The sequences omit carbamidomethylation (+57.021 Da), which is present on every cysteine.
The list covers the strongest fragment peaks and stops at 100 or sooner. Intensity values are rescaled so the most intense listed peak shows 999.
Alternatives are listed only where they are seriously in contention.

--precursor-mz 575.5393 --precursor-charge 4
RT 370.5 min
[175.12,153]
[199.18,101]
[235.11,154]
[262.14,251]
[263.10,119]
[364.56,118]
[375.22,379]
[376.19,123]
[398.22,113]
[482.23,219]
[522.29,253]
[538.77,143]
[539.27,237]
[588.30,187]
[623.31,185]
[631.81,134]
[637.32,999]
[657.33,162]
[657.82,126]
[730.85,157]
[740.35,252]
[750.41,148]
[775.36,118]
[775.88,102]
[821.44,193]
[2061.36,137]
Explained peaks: 637.32 is y5, 375.22 is y3, 522.29 is y4, 262.14 is y2, 482.23 is b8^2, 821.44 is y7, 588.30 is b10^2, 623.31 is b11-NH3^2, 730.85 is b13-H2O^2, 235.11 is internal DF-CO, 750.41 is y6, 538.77 is b9^2, 631.81 is b11^2, 376.19 is internal IDF, 263.10 is internal DF, 398.22 is b3
Proposed peptide: FIHGENQHLVSSEAIDFLDK
Confidence in the match: 99%
Chemical formula: C103H155N27O33
Explained intensity: 71%
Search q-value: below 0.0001
Order not shown by the fragments: F1-H3, G4-H8, S12-E13, D19-K20

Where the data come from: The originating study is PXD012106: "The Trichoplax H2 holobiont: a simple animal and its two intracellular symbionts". Sample origin: Trichoplax sp. H2. Experimental condition: material: whole animals. The protease here was trypsin. Mass spectrometer Q Exactive, fragmentation HCD.